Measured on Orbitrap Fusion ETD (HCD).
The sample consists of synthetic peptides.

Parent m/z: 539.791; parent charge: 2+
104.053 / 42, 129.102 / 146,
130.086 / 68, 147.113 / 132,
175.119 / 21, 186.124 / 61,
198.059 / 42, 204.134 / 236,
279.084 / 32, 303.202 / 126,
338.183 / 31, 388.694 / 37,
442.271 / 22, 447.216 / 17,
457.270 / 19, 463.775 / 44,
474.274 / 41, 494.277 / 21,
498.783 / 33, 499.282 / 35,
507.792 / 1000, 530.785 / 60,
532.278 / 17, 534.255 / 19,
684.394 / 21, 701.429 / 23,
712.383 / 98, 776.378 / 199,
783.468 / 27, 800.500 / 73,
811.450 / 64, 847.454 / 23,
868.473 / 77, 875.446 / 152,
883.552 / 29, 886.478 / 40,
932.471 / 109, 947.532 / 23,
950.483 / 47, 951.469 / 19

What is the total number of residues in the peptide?
Length: 9 residues.

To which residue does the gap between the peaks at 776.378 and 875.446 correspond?
Subtraction gives 99.068, which matches the residue mass of valine (V) (99.068).

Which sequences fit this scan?
MM[Oxidation]VRLEVGK - firm

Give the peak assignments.
507.792 prec-CH4SO^2+ | 204.134 y2 | 776.378 b6 | 875.446 b7 | 129.102 y1-H2O | 147.113 y1 | 303.202 y3 | 932.471 b8 | 712.383 b6-CH4SO | 868.473 b8-CH4SO | 800.500 y7 | 130.086 y1-NH3 | 811.450 b7-CH4SO | 186.124 y2-H2O | 530.785 prec-H2O^2+ | 104.053 immonium M | 474.274 y8^2+ | 388.694 b6^2+ | 279.084 b2 | 783.468 y7-NH3 | 701.429 y6 | 847.454 a7 | 947.532 y8 | 442.271 y8-CH4SO^2+ | 534.255 b4